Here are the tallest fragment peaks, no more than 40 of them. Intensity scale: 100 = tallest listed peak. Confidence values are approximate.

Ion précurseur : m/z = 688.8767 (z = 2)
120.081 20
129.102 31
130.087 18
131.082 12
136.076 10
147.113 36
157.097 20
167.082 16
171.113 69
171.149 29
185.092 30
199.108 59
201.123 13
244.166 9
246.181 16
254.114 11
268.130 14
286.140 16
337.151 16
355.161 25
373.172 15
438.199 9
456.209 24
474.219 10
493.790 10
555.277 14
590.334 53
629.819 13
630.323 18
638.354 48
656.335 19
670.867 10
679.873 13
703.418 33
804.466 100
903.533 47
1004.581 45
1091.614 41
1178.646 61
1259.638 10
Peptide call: TPSSTVTLGC[Propionamide]LVK [near certain, 99%]
Mods: propionamide on C10; Monoisotopic mass: 1375.7381 Da; Mass error: +0.5 ppm; Share of listed intensity explained: 82%; Cleavages seen: 10 of 12; Precursor neutral mass: 1375.739 Da
Fragment ions: 147.113 is y1, 246.181 is y2, 590.334 is y5, 703.418 is y6, 804.466 is y7, 903.533 is y8, 1004.581 is y9, 1091.614 is y10, 1178.646 is y11, 638.354 is y12++, 199.108 is b2, 286.140 is b3, 373.172 is b4, 474.219 is b5, 129.102 is y1-H2O, 130.087 is y1-NH3, 493.790 is y9-H2O++, 268.130 is b3-H2O, 355.161 is b4-H2O, 456.209 is b5-H2O, 555.277 is b6-H2O, 171.113 is a2, 679.873 is precursor-H2O++, 157.097 is int(PS-CO), 167.082 is int(PS-H2O), 185.092 is int(PS), 201.123 is int(TV)

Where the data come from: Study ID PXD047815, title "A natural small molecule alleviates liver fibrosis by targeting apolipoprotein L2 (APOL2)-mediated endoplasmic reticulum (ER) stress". Sample: Homo sapiens. Sample conditions: strain: LX-2; material: cell lysate; treatment: TGF-β1. The digest was prepared with trypsin. Fragmentation: HCD; instrument: Q Exactive.